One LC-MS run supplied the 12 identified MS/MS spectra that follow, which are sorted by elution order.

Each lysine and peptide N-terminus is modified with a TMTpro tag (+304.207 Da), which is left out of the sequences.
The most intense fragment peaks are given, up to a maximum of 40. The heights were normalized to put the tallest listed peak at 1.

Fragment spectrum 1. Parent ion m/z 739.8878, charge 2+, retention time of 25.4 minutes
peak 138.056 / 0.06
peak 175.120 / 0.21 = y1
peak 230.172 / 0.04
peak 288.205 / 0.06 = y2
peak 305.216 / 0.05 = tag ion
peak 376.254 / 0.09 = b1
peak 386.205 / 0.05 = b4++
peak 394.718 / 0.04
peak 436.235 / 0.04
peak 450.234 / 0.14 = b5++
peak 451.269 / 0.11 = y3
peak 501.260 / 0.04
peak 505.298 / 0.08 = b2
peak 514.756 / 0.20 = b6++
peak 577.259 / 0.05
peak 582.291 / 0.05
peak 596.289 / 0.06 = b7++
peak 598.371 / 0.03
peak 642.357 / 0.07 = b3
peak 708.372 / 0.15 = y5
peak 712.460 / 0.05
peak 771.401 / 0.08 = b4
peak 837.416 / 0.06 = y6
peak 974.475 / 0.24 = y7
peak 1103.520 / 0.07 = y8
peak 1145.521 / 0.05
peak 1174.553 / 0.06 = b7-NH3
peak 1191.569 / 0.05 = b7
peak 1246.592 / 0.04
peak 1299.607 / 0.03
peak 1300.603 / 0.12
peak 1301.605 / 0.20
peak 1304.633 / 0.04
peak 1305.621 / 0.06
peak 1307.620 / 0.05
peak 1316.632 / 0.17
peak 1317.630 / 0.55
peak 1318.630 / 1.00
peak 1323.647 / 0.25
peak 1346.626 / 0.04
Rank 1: AEHEQEYIR
Reliability: 99%
PTMs: only the fixed ones; Share of listed intensity explained: 38%; Order not shown by the fragments: none

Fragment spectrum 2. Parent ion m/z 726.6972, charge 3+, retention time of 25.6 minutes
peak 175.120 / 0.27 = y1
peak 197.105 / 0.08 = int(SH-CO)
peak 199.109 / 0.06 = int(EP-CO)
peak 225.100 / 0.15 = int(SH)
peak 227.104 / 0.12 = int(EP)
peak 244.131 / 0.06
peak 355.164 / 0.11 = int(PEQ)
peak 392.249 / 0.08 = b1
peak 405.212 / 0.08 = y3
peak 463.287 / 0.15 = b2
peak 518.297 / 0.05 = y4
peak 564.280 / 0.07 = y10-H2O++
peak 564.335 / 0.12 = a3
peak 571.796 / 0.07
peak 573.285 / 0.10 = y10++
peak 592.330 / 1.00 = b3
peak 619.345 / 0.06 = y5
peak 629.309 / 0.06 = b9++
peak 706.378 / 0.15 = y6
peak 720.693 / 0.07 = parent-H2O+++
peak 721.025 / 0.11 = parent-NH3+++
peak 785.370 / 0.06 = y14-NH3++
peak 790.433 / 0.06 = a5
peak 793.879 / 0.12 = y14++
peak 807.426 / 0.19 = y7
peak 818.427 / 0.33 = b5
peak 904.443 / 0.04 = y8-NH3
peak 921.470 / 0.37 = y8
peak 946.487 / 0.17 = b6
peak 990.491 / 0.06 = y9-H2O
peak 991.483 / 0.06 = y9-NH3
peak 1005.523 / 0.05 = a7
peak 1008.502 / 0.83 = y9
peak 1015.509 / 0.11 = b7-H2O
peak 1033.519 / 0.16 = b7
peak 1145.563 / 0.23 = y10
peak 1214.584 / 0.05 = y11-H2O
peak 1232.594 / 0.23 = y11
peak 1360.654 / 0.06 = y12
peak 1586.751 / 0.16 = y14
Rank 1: SAEPEQSHSNTSTLTER
Reliability: 99%
PTMs: only the fixed ones; Share of listed intensity explained: 98%; Order not shown by the fragments: P4-E5, T15-E16

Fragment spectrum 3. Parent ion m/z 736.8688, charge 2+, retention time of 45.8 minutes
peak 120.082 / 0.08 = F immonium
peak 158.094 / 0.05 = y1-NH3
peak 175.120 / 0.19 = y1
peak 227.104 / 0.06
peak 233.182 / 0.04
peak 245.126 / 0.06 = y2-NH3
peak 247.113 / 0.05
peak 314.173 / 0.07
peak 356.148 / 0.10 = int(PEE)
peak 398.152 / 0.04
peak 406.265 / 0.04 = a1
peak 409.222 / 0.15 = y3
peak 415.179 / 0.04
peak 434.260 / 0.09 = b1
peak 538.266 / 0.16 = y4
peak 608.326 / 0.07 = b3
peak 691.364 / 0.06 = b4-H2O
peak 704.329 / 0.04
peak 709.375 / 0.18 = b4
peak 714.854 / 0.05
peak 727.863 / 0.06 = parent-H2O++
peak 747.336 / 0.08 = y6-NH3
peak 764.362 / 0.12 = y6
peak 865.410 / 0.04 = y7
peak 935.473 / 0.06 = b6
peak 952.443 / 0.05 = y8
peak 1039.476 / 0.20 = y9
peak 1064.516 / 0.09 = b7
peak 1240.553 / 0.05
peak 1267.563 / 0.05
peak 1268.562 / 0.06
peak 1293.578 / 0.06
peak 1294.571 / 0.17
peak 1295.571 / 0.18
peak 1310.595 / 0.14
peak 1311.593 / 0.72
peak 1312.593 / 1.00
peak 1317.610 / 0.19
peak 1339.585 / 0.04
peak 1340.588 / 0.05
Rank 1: ESSTPEEFSR
Reliability: 99%
PTMs: only the fixed ones; Share of listed intensity explained: 38%; Order not shown by the fragments: P5-E6, F8-S9

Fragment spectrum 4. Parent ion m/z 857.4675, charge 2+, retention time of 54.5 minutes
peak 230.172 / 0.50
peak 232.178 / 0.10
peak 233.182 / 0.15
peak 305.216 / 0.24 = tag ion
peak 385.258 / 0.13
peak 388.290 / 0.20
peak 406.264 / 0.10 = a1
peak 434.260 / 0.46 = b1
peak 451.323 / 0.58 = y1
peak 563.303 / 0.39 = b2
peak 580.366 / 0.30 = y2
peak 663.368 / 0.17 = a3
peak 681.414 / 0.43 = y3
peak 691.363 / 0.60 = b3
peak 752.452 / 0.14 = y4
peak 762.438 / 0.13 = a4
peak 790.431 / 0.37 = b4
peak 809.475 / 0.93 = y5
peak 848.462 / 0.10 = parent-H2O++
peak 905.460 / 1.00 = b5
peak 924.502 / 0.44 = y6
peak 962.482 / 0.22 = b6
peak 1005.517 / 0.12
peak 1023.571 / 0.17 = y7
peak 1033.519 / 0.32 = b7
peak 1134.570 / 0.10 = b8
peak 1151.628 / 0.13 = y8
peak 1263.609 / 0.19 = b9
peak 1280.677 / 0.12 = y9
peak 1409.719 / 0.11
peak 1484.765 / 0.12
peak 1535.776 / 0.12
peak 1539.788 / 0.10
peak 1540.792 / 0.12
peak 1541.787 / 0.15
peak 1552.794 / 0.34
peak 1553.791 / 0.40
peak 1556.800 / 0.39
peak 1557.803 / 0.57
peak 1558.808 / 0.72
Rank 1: EEQVDGATEK
Reliability: 99%
PTMs: only the fixed ones; Share of listed intensity explained: 64%; Order not shown by the fragments: none

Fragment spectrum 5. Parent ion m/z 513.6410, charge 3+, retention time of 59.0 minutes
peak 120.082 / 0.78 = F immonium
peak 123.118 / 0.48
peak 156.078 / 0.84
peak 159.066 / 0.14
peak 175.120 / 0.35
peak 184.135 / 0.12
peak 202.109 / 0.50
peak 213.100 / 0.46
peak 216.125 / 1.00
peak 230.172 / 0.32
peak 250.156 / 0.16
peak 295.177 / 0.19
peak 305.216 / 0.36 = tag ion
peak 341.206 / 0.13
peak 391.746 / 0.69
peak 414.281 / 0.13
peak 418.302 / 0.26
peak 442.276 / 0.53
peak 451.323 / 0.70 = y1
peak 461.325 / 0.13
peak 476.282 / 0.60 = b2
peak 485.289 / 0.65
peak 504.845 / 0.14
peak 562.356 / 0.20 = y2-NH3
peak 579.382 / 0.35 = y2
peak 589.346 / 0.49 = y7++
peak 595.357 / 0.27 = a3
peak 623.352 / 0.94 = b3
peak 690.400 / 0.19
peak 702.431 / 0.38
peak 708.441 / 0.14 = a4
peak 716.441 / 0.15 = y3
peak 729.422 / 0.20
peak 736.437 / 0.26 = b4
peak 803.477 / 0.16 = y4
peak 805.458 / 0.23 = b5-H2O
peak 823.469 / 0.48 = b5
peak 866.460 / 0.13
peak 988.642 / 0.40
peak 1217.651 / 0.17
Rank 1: GNFLSHQK
Reliability: 99%
PTMs: only the fixed ones; Share of listed intensity explained: 41%; Order not shown by the fragments: none

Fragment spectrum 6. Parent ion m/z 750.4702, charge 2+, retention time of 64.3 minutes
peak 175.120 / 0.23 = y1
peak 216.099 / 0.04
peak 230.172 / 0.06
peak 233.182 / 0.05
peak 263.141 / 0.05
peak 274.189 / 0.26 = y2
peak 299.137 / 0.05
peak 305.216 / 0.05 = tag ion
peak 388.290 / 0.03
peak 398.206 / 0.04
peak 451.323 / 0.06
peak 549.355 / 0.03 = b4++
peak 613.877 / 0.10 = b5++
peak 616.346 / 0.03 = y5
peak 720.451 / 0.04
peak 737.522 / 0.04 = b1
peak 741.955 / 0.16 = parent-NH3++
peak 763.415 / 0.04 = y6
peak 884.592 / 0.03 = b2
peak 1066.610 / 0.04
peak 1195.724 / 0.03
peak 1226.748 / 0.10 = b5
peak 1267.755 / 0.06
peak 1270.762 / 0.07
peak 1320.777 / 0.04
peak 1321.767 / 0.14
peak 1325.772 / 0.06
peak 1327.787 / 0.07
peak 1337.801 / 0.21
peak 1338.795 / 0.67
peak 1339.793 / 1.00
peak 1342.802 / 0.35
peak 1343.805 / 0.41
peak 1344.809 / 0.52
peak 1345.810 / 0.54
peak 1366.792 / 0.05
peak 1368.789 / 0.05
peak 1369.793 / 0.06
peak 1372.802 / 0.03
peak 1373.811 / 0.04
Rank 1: KFVNEVR
Reliability: 98%
PTMs: only the fixed ones; Share of listed intensity explained: 18%; Order not shown by the fragments: V3-N4

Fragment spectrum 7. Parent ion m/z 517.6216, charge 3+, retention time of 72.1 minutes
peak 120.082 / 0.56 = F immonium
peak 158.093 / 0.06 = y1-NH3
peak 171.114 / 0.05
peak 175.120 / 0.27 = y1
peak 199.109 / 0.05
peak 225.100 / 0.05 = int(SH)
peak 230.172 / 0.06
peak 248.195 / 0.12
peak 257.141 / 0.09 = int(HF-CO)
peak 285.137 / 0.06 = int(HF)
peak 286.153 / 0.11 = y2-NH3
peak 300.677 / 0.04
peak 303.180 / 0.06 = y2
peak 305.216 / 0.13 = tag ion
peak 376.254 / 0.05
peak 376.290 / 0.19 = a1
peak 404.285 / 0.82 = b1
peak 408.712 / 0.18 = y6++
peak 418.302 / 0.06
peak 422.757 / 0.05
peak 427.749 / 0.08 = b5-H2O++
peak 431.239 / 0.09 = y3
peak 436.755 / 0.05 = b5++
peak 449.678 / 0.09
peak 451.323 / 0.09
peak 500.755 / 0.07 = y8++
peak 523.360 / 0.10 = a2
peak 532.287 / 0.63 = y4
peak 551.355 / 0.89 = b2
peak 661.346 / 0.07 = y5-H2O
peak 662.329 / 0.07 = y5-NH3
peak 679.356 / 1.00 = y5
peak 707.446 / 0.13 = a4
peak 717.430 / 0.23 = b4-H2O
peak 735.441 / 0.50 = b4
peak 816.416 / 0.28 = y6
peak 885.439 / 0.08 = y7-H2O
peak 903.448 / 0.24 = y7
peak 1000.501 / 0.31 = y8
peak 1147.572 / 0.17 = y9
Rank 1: VFPSHFTQQR
Reliability: 99%
PTMs: only the fixed ones; Share of listed intensity explained: 92%; Order not shown by the fragments: none

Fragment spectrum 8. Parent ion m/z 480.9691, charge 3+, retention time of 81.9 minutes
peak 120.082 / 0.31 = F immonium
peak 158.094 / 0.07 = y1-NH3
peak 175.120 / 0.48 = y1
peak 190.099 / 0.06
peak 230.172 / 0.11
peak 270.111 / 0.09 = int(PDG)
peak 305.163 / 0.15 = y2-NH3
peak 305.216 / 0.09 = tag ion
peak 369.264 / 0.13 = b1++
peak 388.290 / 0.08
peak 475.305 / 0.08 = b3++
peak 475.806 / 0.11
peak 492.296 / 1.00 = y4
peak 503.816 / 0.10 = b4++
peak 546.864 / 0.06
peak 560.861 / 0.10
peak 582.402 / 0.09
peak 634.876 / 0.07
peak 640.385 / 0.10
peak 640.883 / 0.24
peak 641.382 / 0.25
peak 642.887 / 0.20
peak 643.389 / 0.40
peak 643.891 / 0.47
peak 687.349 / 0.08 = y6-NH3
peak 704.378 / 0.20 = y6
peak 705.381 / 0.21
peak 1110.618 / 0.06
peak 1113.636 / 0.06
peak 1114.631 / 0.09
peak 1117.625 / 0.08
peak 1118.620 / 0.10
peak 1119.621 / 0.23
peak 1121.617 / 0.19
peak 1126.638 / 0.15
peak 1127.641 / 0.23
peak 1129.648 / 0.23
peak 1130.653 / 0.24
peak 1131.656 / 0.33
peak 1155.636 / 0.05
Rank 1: KPDGLFR
Reliability: 90%
PTMs: only the fixed ones; Share of listed intensity explained: 38%; Order not shown by the fragments: P2-D3, L5-F6

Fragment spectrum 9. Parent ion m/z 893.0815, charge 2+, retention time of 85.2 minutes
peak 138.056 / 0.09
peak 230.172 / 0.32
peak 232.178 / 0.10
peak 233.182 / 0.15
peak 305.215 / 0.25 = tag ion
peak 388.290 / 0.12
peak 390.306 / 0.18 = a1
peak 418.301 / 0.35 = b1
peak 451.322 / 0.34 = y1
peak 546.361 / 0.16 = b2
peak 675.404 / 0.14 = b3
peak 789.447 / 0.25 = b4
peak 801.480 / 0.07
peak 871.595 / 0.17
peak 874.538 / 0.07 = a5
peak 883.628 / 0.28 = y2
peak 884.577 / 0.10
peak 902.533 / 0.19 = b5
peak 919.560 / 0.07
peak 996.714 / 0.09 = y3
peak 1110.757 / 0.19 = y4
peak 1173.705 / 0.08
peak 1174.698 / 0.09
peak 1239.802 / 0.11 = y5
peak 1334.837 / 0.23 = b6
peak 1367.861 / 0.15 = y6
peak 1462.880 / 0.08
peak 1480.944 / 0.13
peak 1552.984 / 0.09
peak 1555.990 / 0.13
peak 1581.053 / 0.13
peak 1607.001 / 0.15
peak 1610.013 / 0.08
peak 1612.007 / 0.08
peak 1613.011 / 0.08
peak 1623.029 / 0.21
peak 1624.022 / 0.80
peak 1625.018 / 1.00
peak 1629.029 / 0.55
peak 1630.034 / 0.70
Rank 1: LQENLKK
Reliability: 90%
Could also be: IQENLKK, probability 10%
PTMs: only the fixed ones; Share of listed intensity explained: 35%; Order not shown by the fragments: none

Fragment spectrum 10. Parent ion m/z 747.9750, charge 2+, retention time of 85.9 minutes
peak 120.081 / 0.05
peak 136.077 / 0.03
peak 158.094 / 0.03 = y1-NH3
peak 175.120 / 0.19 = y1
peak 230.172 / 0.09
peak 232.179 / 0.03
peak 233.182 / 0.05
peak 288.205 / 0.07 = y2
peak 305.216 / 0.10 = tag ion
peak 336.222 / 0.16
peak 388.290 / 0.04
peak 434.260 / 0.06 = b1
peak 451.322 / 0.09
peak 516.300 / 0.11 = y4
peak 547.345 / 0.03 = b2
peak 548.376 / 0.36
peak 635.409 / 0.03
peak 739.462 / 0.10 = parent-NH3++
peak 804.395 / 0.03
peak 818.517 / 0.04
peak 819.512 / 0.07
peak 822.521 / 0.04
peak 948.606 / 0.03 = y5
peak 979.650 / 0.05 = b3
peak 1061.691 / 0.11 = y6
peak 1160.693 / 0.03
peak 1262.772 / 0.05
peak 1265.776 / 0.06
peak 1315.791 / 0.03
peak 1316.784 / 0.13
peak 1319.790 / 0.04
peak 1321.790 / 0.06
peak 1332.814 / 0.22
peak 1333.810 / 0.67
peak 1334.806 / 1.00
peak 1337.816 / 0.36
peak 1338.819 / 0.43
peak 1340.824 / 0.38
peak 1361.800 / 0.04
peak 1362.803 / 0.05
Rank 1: ELKPMLR
Reliability: 90%
PTMs: only the fixed ones; Share of listed intensity explained: 16%; Order not shown by the fragments: P4-M5

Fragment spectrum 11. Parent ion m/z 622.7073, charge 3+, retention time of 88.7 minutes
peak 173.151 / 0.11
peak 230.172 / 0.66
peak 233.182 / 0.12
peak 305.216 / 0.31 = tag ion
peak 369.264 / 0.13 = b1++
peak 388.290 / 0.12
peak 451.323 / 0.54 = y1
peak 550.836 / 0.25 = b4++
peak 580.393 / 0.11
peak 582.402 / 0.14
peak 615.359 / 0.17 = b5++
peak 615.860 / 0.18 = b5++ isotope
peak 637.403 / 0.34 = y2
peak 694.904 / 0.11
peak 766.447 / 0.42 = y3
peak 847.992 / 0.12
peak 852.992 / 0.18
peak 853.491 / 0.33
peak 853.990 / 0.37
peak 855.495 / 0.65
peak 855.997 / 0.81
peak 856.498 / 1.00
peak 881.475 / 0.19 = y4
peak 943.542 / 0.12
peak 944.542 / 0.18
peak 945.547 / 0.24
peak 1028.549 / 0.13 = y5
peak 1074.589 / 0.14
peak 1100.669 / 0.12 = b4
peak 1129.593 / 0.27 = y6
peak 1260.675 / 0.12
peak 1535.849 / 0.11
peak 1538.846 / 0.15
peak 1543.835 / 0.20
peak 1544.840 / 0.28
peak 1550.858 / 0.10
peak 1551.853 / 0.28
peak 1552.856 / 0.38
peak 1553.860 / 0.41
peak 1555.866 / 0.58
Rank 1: KTFDEWK
Reliability: 99%
PTMs: only the fixed ones; Share of listed intensity explained: 27%; Order not shown by the fragments: none

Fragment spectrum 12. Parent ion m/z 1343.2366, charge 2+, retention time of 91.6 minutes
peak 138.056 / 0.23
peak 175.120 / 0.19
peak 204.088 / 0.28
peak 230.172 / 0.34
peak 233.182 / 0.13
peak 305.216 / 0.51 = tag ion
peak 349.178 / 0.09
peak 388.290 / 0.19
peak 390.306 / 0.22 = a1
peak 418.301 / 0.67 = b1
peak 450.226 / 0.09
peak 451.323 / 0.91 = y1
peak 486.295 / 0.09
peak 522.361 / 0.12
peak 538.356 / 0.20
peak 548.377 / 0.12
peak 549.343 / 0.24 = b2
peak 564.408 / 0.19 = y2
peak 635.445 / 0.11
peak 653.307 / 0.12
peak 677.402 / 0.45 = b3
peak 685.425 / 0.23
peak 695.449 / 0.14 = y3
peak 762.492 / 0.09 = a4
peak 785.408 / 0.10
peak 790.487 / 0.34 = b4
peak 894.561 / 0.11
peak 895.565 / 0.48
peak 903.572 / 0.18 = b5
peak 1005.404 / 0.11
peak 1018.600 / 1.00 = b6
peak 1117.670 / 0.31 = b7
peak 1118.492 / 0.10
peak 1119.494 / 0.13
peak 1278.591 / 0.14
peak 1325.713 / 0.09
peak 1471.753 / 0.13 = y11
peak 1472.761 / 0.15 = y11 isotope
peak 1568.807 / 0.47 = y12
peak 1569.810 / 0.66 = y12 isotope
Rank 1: IMQLLDVPPGEESGGYMIK
Reliability: 99%
PTMs: only the fixed ones; Share of listed intensity explained: 64%; Order not shown by the fragments: P9-Y16

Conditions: Derived from Mus musculus. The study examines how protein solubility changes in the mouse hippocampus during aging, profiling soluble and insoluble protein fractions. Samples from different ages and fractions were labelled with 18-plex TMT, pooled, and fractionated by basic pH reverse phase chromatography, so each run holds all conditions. Sample details: run type: fraction series; material: hippocampus; fraction: 11. Digestion enzyme: trypsin. The fragmentation method was HCD, and the measurements were made on Orbitrap Exploris 480.